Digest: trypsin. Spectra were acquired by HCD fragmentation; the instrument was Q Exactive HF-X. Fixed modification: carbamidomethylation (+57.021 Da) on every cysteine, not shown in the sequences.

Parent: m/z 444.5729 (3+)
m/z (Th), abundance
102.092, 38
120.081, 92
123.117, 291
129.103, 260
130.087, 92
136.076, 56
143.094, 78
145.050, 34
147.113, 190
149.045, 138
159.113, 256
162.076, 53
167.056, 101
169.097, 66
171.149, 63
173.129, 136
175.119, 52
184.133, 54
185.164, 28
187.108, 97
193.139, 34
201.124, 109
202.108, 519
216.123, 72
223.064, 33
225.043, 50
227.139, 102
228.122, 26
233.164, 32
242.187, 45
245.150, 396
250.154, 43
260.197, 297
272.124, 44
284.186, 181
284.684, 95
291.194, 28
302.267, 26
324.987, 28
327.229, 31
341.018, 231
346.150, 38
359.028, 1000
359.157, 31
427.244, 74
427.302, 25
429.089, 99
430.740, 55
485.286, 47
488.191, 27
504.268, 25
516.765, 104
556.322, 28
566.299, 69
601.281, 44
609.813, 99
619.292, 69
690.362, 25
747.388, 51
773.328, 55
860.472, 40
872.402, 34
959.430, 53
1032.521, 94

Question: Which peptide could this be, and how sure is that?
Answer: LSVGDLKDEDLK
Confidence: very strong

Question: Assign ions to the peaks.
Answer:
129.103  y1-H2O
130.087  y1-NH3
147.113  y1
173.129  a2
201.124  b2
242.187  y2-H2O
260.197  y2
272.124  internal-VGD
359.157  internal-SVGD
430.740  y7^2+
504.268  y4
516.765  y9^2+
566.299  y10^2+
601.281  y5-H2O
609.813  y11^2+
619.292  y5
747.388  y6
860.472  y7
1032.521  y9

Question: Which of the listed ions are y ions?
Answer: y1, y2, y4, y5, y6, y7, y9, y10 and y11.

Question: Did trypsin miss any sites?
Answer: 1, namely after K7.

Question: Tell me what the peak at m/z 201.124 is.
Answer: m/z 201.124 is b2: the first 2 residues (LS), charge 1+.

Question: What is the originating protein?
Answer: Phosphoglycerate kinase (Esi_0151_0005, D8LFP9), residues 48 to 59.